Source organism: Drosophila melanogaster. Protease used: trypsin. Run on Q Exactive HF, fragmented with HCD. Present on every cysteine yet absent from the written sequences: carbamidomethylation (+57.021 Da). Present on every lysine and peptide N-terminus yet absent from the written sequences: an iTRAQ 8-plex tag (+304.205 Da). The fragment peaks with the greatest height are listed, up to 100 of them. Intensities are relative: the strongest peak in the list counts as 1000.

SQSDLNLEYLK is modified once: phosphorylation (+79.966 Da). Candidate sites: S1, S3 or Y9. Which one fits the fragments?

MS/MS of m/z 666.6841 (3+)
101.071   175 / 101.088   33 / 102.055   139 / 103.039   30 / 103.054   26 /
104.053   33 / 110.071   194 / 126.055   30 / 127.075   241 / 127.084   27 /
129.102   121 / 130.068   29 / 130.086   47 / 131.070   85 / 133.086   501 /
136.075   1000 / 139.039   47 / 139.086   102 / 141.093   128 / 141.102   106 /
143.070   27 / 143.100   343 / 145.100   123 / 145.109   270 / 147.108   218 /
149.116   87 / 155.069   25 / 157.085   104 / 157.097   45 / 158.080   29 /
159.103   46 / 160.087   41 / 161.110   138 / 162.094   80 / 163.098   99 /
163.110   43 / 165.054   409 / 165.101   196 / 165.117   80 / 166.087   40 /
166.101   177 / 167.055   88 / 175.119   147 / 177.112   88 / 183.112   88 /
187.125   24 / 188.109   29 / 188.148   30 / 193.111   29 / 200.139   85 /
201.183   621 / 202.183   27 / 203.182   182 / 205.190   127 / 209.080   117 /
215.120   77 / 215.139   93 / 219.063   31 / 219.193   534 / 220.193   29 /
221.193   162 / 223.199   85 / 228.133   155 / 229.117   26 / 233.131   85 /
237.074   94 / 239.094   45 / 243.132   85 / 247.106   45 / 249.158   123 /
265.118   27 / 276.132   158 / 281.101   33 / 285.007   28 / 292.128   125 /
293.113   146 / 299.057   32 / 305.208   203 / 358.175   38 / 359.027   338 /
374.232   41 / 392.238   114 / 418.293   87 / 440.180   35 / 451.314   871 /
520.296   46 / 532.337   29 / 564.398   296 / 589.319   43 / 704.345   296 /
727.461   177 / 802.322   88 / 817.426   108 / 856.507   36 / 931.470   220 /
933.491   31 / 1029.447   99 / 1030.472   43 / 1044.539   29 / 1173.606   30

Evidence: b1 at 392.238 and b2 at 520.296. Fits S3. Does not fit S1. Placement on S3 fits y3 at 727.461, b4 at 802.322 and b6 at 1029.447; placement on Y9 does not. The peptide is SQS[Phospho]DLNLEYLK; the site is S3.

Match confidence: secure, 99%
Peak annotations: Q immonium (101.071), E immonium (102.055), Y immonium (136.075), cleaved tag (305.208), b1 (392.238), y1 (451.314), b2 (520.296), y2 (564.398), b3-98 (589.319), b4-98 (704.345), y3 (727.461), b4 (802.322), b5-98 (817.426), y4 (856.507), b6-98 (931.470), b6 (1029.447), b8-98 (1173.606)